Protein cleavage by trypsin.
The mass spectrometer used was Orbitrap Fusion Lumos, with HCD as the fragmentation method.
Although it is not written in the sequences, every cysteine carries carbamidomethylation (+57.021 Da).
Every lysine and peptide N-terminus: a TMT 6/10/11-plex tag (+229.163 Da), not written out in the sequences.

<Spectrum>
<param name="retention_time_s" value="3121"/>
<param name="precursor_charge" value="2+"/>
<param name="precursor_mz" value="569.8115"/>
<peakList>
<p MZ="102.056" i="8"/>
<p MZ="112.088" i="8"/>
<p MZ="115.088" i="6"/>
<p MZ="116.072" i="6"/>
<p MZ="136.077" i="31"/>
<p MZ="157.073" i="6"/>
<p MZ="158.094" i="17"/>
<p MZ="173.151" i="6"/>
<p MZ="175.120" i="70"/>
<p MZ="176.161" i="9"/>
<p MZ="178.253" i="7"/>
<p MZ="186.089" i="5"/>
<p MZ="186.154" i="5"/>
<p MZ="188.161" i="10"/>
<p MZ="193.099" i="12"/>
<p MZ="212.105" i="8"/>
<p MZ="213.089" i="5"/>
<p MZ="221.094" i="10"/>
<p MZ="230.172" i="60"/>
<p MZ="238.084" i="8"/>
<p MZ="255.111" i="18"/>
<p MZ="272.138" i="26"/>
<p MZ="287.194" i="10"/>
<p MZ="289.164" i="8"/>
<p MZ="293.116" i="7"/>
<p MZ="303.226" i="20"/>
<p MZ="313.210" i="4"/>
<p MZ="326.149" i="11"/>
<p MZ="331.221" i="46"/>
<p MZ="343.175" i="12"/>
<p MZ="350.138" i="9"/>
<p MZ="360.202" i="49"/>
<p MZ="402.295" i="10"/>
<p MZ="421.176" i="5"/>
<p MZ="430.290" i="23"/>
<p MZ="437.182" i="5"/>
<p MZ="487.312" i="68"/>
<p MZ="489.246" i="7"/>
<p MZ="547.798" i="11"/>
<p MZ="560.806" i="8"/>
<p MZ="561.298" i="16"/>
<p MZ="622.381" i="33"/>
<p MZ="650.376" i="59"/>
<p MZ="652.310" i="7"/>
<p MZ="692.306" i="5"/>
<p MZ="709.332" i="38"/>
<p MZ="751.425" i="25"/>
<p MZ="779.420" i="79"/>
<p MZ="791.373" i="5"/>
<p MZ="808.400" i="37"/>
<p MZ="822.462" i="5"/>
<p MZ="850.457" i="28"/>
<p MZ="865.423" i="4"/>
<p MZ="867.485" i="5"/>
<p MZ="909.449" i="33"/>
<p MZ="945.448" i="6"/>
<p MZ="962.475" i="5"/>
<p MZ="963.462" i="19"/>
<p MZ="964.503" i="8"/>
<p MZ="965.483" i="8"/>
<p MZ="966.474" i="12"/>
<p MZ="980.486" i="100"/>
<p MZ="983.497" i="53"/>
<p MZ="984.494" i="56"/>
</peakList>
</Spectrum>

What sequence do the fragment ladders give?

For precursor m/z 569.8115 and charge 2+: neutral mass 1137.608 Da.

Series: y; read from: C-terminus; start: water plus a proton (19.018):
y1 175.120: +156.102 = R
y2 289.164: +114.044 = N
y3 360.202: +71.038 = A
y4 489.246: +129.044 = E
y5 652.310: +163.064 = Y
y6 709.332: +57.022 = G
y7 808.400: +99.068 = V
Step from the final y ion to the whole peptide (MH+): 330.22 = T with the terminal +229.16

b ladder, read from the N-terminal end, beginning with a proton (1.007):
b1 331.221: +330.214 = T with the terminal +229.16
b2 430.290: +99.069 = V
b3 487.312: +57.022 = G
b4 650.376: +163.064 = Y
b5 779.420: +129.044 = E
b6 850.457: +71.037 = A
b7 964.503: +114.046 = N
What remains between the final b ion and the whole peptide (MH+, less water)? 156.10 = R

Record: peptide TVGYEANR, matched; mass 1137.598 Da, calculated.

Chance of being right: 99%
Fragment assignments: E immonium = 102.056 | R-NH3 immonium = 112.088 | Y immonium = 136.077 | y1-NH3 = 158.094 | y1 = 175.120 | int AN = 186.089 | int GY-CO = 193.099 | int GY = 221.094 | intact tag = 230.172 | y2-NH3 = 272.138 | y2 = 289.164 | int YE = 293.116 | a1 = 303.226 | b1 = 331.221 | y3-NH3 = 343.175 | int GYE = 350.138 | y3 = 360.202 | a2 = 402.295 | int GYEA = 421.176 | b2 = 430.290 | b3 = 487.312 | y4 = 489.246 | prec-H2O++ = 560.806 | prec-NH3++ = 561.298 | a4 = 622.381 | b4 = 650.376 | y5 = 652.310 | y6-NH3 = 692.306 | y6 = 709.332 | a5 = 751.425 | b5 = 779.420 | y7-NH3 = 791.373 | y7 = 808.400 | a6 = 822.462 | b6 = 850.457 | b7 = 964.503